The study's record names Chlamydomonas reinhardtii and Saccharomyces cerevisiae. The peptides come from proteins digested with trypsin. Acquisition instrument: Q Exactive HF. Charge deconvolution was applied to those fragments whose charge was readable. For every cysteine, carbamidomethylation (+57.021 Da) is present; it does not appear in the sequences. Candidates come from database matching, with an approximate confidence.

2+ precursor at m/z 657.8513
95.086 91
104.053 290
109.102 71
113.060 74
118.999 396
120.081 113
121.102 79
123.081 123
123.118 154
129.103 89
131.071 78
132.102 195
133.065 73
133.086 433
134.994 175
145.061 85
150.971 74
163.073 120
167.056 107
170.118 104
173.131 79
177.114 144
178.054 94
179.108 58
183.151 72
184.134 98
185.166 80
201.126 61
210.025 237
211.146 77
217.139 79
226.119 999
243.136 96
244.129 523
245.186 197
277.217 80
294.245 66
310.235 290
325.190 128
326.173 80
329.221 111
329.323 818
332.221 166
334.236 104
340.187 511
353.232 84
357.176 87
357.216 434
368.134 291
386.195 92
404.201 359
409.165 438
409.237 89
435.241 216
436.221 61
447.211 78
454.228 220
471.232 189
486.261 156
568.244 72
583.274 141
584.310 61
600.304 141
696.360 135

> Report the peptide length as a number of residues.
Number of residues: 11.

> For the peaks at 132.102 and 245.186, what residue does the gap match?
A gap of 113.084 fits leucine or isoleucine (L/I), residue mass 113.084.

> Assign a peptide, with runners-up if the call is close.
(carb)-TVIENPLEMLL
Confidence: highly likely

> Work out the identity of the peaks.
132.102 = y1 | 245.186 = y2 | 145.061 = b1 | 244.129 = b2 | 357.216 = b3 | 486.261 = b4 | 600.304 = b5 | 226.119 = b2-H2O | 583.274 = b5-NH3 | 329.221 = a3 | 325.190 = internal NPL | 340.187 = internal PLE | 357.176 = internal IEN | 454.228 = internal IENP | 471.232 = internal PLEM | 584.310 = internal PLEML | 104.053 = imm(M)

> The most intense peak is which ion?
m/z 226.119 is identified as b2-H2O, representing the first 2 residues (TV), charge 1+ after loss of water.